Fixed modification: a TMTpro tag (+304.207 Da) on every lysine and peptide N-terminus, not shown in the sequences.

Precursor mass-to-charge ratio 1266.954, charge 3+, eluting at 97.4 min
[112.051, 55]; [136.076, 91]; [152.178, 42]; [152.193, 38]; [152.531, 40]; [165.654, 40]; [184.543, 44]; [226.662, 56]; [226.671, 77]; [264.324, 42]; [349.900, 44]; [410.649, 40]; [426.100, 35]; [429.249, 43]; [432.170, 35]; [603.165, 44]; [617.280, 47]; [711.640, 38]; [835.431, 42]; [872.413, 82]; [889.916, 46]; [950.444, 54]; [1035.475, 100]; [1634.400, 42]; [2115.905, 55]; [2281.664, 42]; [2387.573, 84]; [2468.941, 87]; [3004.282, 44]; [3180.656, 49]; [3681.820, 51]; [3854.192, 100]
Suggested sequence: SGMYEYYASEGQNPLPFALAELIDNSLSATSR
Confidence: weak
Neutral mass: 3797.840 Da
Assigned peaks:
136.08: Y immonium
429.25: internal LPFA
835.43: y8+
872.41: b5+
950.44: y9+
1035.48: b6+

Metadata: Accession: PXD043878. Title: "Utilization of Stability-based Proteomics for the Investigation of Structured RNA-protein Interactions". The origin of the sample is Homo sapiens. Sample details: strain: LNCaP; material: nuclear lysate. Protease: trypsin. MS/MS on Orbitrap Exploris 480, fragmentation by HCD.